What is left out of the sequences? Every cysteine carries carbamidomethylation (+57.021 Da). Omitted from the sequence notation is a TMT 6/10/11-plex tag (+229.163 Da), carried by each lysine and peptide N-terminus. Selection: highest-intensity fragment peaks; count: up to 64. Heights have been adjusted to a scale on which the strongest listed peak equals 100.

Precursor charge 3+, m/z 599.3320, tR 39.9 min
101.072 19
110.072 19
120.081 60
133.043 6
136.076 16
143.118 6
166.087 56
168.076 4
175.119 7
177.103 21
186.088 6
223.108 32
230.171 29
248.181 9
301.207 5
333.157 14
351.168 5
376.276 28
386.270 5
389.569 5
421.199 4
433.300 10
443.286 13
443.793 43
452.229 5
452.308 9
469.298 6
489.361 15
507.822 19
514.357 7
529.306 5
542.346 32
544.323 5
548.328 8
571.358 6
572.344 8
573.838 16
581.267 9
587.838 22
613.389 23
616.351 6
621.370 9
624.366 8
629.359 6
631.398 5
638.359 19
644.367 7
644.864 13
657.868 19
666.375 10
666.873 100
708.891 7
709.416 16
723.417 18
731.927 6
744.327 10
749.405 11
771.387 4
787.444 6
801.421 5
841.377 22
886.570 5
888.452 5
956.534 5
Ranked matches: {"KLADQCTGLQGF": "99%"}
Monoisotopic mass: 1794.9704 Da
Error: +2.1 ppm
Share of listed intensity explained: 52%
Cleavages seen: 8 of 11
Precursor neutral mass: 1794.974 Da
Cleavage: one end was not made by the enzyme
Order not fixed by the main ion series: K1-D4
Ion assignments: 666.87 b8++; 120.08 imm(F); 166.09 y1+; 443.79 b4++; 223.11 y2+; 230.17 cleaved tag; 587.84 b6++; 657.87 b8-H2O++; 507.82 b5++; 101.07 imm(Q); 638.36 b7++; 723.42 b9++; 333.16 y3-H2O+; 186.09 int QG; 133.04 imm(C(cam)); 787.44 b10++; 629.36 b7-H2O++; 351.17 y3+; 886.57 b4+

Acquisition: The origin of the sample is Rattus norvegicus. The sample: material: adenohypophysis; multiplexed conditions: negative control and GnRH (gonadorelin) treated. The protease here was trypsin. Which instrument and fragmentation? Q Exactive HF and HCD.